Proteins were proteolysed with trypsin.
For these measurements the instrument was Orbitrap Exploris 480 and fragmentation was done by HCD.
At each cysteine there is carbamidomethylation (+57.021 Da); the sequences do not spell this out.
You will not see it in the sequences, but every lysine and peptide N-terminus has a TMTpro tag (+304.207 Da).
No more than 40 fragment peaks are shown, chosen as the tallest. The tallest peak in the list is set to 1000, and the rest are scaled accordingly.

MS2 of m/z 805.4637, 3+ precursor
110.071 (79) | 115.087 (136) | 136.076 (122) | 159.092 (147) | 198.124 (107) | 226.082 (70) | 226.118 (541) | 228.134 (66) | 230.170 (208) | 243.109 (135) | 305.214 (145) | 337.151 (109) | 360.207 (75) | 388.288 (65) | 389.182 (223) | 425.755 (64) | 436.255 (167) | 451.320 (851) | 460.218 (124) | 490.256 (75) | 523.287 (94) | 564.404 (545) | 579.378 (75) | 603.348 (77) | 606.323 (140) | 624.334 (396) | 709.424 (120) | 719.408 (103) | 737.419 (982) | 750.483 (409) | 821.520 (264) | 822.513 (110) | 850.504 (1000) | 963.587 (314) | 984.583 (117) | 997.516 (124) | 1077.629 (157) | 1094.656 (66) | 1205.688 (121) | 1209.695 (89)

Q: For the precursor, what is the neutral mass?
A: 2413.369 Da, found by subtracting 1.00728 from the m/z and multiplying the difference by 3.

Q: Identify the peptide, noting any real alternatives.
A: MSTLLINQPQYAWLK (prob. 0.99)

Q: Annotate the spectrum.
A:
- 136.076: Y immonium
- 159.092: W immonium
- 198.124: internal QP-CO
- 226.118: internal QP
- 228.134: internal IN
- 243.109: internal NQ
- 305.214: tag ion
- 389.182: internal PQY
- 436.255: b1
- 451.320: y1
- 460.218: internal PQYA
- 523.287: b2
- 564.404: y2
- 606.323: b3-H2O
- 624.334: b3
- 709.424: a4
- 719.408: b4-H2O
- 737.419: b4
- 750.483: y3
- 821.520: y4
- 822.513: a5
- 850.504: b5
- 963.587: b6
- 984.583: y5
- 1077.629: b7
- 1205.688: b8
- 1209.695: y7

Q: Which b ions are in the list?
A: b1, b2, b3, b4, b5, b6, b7 and b8.

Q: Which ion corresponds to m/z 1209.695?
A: At m/z 1209.695 the ion is y7, which denotes the last 7 residues (PQYAWLK), charge 1+.

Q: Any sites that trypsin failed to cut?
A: None.

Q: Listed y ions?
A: y1, y2, y3, y4, y5 and y7.